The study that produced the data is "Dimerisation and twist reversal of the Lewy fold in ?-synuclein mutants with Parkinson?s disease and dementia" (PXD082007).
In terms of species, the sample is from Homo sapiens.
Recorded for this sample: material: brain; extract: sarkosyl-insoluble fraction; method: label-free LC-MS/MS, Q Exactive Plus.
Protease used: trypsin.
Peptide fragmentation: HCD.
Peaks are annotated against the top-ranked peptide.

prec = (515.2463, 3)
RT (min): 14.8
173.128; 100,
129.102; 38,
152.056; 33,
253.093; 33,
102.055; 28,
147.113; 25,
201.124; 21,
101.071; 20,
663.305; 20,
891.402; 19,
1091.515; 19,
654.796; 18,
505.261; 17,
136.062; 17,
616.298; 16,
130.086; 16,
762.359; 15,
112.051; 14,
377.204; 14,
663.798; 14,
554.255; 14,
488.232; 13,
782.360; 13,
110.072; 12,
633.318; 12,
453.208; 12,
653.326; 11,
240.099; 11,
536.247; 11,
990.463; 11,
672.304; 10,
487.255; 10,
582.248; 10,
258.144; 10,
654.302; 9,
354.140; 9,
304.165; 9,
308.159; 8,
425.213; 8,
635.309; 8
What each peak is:
| m/z | ion |
|---|---|
| 147.113 | y1 |
| 377.204 | y3 |
| 505.261 | y4 |
| 633.318 | y5 |
| 762.359 | y6 |
| 891.402 | y7 |
| 990.463 | y8 |
| 1091.515 | y9 |
| 672.304 | y11 2+ |
| 201.124 | b2 |
| 453.208 | b4 |
| 554.255 | b5 |
| 653.326 | b6 |
| 782.360 | b7 |
| 129.102 | y1-H2O |
| 130.086 | y1-NH3 |
| 258.144 | y2-H2O |
| 487.255 | y4-H2O |
| 488.232 | y4-NH3 |
| 616.298 | y5-NH3 |
| 308.159 | y5-H2O 2+ |
| 663.305 | y11-H2O 2+ |
| 663.798 | y11-NH3 2+ |
| 536.247 | b5-H2O |
| 635.309 | b6-H2O |
| 173.128 | a2 |
| 425.213 | a4 |
| 253.093 | int. DH |
| 354.140 | int. DHT |
| 101.071 | imm. Q |
| 102.055 | imm. E |
| 110.072 | imm. H |
Likeliest peptide: TVDHTVEEQQTEK
Confidence: 99%
Other contenders: none found
Modifications: none
Calculated mass: 1542.7162 Da
Bonds covered: 9 of 12
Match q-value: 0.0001
Neutral mass: 1542.717 Da
Residues whose order the peaks leave open: T1-V2, D3-H4, T11-E12